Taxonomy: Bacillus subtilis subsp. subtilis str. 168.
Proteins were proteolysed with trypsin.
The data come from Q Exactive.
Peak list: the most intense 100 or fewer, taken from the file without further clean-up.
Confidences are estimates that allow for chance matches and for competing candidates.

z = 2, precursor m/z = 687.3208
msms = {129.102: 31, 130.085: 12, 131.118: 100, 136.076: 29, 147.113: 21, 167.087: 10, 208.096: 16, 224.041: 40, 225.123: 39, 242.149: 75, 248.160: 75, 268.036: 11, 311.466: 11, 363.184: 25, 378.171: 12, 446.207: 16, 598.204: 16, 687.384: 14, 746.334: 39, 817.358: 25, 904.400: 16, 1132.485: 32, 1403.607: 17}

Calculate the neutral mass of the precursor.
That works out to 1372.627 Da: (m/z − 1.00728) × 2.

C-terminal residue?
Lysine, symbol K.

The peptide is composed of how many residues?
Peptide length = 12 residues.

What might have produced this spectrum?
LQNNSAGYYDTK
Estimated probability: 0.99
Runners-up: none close

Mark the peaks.
129.102 (y(1)-H2O); 130.085 (y(1)-NH3); 136.076 (Y immonium); 147.113 (y(1)); 225.123 (b(2)-NH3); 242.149 (b(2)); 248.160 (y(2)); 363.184 (y(3)); 746.334 (y(6)); 817.358 (y(7)); 904.400 (y(8)); 1132.485 (y(10))